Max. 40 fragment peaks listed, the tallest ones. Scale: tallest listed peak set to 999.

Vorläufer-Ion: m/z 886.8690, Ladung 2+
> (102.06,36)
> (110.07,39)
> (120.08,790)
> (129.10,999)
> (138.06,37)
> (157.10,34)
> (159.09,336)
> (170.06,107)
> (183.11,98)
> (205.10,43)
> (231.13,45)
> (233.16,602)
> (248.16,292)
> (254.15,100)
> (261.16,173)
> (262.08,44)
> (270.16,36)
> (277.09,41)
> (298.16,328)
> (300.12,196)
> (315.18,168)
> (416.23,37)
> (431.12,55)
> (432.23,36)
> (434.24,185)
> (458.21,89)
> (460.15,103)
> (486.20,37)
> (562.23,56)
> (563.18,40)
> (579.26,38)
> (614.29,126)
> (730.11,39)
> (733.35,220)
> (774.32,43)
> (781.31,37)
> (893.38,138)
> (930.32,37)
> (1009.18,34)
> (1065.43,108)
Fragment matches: y2 +KT (248.16), y3 +W (434.24), y6 +PSD (733.35), y7 +C[Carbamidomethyl] (893.38), y9 +GD (1065.43), b2 +LF (261.16), b4 +GN (432.23), b5 +M[Oxidation] (579.26), y1-H2O (102.06), y2-NH3 (231.13), y3-H2O (416.23), b5-NH3 (562.23), a2 (233.16), int. FG (205.10), int. NM[Oxidation] (262.08), int. M[Oxidation]E (277.09), int. PSD (300.12), int. WK (315.18), int. DC[Carbamidomethyl]PS (460.15), int. PSDW (486.20), int. PSDWK (614.29), imm. F (120.08), imm. W (159.09)
Best candidate: LFGNM[Oxidation]EGDC[Carbamidomethyl]PSDWKT, 0.99
Mods: oxidation on M5 and carbamidomethylation on C9
Monoisotopic mass: 1771.7182 Da
Matched intensity: 64%
Backbone bonds with an ion: 8 of 14
Neutral mass: 1771.723 Da

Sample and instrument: The sample was prepared from Homo sapiens. Conditions of this sample: strain: EBV-transformed B-lymphoblastoid cell line; material: cells; medium: RPMI with 10% fetal calf serum; extract: HLA-DQ bound peptides, anti-DQ affinity purification and acid elution; method: nano-LC C18, Q Exactive data-dependent acquisition, positive mode. These are HCD spectra.